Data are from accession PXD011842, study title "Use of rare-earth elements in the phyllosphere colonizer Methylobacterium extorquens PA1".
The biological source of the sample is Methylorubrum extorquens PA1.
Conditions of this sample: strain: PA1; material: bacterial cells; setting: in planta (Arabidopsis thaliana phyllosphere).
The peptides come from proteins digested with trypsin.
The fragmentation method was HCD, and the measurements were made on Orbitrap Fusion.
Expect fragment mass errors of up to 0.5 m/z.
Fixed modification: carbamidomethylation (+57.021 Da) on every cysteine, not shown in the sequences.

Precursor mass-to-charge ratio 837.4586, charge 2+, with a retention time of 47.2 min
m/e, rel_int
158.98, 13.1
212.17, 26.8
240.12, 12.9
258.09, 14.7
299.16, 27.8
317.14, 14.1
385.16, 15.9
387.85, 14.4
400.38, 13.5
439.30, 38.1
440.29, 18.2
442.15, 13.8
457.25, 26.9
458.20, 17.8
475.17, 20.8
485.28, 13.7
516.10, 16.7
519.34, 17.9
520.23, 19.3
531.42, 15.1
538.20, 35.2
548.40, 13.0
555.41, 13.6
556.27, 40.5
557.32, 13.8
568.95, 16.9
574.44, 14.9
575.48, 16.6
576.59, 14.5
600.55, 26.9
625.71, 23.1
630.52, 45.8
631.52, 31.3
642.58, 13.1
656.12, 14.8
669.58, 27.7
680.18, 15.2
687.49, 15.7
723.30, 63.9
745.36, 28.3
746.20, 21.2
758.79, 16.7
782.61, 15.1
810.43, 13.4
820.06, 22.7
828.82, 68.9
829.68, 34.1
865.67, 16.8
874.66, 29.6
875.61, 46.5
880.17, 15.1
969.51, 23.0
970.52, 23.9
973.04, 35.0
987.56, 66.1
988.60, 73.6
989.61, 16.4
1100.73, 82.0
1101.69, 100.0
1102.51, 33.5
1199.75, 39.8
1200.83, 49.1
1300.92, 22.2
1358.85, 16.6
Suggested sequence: GTASGTVIIEDVRVEK
Estimated probability: 50%
Lower-ranked matches: GTASGTVLIEDVRVEK - 50%
Fragment ions (top candidate):
y4: 531.42
y5: 630.52
y6: 745.36
y7: 874.66
y8: 987.56
y9: 1100.73
y10: 1199.75
y10^2: 600.55
y11: 1300.92
y13^2: 723.30
y14^2: 758.79
b2: 158.98
b4: 317.14
b6: 475.17
b7: 574.44
b8: 687.49
y8-18: 969.51
y8-17: 970.52
b3-18: 212.17
b4-18: 299.16
b6-18: 457.25
b7-18: 556.27
b9-18: 782.61
precursor-18^2: 828.82
b7-18 M+1: 557.32